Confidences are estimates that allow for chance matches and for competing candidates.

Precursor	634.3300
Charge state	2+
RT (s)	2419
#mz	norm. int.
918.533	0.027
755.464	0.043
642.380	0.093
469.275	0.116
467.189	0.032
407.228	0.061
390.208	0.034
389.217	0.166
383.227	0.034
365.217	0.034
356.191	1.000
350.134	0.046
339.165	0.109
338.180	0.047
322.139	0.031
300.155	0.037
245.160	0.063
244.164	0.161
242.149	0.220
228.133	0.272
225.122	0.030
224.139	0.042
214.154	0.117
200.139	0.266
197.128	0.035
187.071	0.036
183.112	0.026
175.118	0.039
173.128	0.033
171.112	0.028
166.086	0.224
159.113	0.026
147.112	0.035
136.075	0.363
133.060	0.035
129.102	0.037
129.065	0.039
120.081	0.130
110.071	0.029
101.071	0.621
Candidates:
1. EGYYIGIEVPK	99%
Mods: none
Elemental formula: C60H90N12O18
Precursor error: -3.3 ppm
Intensity explained: 18%
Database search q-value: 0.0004
Stretches of unproven order: E1-G2, G6-V9
Identified fragments:
136.08,Imm-Y
244.16,y2
642.38,y6
350.13,b3
755.46,y7
129.10,y1-H2O
187.07,b2
147.11,y1
322.14,a3
918.53,y8

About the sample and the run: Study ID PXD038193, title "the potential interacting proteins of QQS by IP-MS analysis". Sample: Arabidopsis thaliana. Experimental condition: material: anthers; time: flower stage 12-15; genotype: wild type; extract: anti-FLAG immunoprecipitation. The digest was prepared with trypsin. Note that the data were acquired on LTQ with HCD fragmentation.